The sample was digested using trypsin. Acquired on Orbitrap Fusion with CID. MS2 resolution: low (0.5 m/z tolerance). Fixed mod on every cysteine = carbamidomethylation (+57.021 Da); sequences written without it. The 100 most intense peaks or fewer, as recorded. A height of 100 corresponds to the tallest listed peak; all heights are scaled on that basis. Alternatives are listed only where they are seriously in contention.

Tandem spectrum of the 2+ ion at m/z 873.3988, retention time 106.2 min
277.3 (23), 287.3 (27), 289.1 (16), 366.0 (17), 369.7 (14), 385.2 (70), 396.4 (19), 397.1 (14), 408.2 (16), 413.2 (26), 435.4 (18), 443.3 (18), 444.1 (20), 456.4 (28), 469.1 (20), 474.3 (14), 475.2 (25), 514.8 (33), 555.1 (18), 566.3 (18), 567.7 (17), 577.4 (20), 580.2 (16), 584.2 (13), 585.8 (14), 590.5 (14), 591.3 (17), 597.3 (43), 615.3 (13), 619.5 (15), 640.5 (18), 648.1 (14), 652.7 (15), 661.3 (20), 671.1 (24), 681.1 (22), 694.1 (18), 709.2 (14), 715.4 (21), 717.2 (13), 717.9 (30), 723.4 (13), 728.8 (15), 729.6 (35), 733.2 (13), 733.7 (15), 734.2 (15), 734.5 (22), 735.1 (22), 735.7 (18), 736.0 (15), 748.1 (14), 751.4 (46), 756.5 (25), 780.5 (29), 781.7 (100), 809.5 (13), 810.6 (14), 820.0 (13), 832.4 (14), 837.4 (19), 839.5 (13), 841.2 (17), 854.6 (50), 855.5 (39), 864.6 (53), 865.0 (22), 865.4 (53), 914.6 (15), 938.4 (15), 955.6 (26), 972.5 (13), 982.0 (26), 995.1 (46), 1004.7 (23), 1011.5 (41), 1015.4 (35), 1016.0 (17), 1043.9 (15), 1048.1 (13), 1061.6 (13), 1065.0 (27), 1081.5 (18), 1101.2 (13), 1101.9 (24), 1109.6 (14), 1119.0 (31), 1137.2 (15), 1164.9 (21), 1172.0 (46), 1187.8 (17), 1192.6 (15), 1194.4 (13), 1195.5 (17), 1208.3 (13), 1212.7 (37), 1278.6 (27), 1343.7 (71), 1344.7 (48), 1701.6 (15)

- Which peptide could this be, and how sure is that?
  1. AMSIMNSFINDAFER (0.99)

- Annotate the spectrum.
  385.2 = b4-H2O, 751.4 = y6, 1011.5 = y8, 1081.5 = y9-NH3 or a10, 1109.6 = b10, 1212.7 = y10, 1278.6 = b12-NH3, 1343.7 = y11, 1344.7 = y11 13C